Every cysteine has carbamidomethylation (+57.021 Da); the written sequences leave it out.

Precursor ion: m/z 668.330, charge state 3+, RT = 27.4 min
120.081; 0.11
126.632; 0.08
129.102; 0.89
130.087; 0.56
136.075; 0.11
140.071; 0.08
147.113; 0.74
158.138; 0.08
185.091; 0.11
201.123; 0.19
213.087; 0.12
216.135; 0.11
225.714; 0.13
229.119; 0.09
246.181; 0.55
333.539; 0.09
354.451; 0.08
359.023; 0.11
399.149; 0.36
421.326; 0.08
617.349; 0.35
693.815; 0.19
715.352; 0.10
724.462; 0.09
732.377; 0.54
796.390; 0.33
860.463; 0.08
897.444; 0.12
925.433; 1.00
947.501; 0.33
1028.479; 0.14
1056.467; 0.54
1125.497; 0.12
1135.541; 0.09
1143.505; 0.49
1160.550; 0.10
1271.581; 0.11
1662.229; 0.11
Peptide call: [Glu->pyro-Glu]-ETEGLRQEMSKDLEEVK, probability 70%
Neutral mass: 2001.968 Da
Labelled peaks: y(1)+ = 147.113, y(2)+ = 246.181, y(5)+ = 617.349, y(6)+ = 732.377, y(7)+ = 860.463, y(8)+ = 947.501, b(2)+ = 213.087, b(4)+ = 399.149, b(7)+ = 796.390, b(8)+ = 925.433, b(9)+ = 1056.467, b(10)+ = 1143.505, b(11)+ = 1271.581, b(12)++ = 693.815, y(1)-H2O+ = 129.102, y(1)-NH3+ = 130.087, y(6)-NH3+ = 715.352, b(10)-H2O+ = 1125.497, a(2)+ = 185.091, a(8)+ = 897.444, a(9)+ = 1028.479, int(DL-CO) = 201.123, int(SK) = 216.135, int(DL) = 229.119

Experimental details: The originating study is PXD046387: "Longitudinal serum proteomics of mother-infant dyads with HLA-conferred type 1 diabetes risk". The sample was obtained from Homo sapiens. Proteins were cut into peptides with trypsin. Measured on Q Exactive HF (HCD).